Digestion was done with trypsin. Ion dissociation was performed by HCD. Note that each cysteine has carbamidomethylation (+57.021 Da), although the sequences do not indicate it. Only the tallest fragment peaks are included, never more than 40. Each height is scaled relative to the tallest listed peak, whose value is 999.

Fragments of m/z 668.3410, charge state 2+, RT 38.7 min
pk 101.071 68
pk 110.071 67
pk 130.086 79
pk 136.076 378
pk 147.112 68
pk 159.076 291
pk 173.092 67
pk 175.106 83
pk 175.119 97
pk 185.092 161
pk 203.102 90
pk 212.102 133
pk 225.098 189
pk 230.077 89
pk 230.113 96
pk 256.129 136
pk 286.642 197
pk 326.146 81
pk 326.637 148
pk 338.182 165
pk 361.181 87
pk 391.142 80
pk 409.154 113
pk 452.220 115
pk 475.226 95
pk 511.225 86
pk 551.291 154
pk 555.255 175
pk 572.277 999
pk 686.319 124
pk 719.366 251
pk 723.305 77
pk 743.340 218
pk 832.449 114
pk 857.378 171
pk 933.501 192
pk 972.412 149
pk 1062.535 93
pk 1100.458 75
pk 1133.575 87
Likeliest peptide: TTAETITNANTAK
ID confidence: secure, 99%
Modifications: none | Precursor error: -0.2 ppm | Cleavages seen: 6 of 12 | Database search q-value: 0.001 | Observed mass: 1334.667 Da | Peptide ends: one end was not made by the enzyme | Order not shown by the fragments: T7-A12
Peak labels:
y7 719.366
y9 933.501
b2-H2O 185.092
b3-H2O 256.129
y8 832.449
y10 1062.535
b2 203.102
y11 1133.575
a2 175.106
y1-NH3 130.086
y1 147.112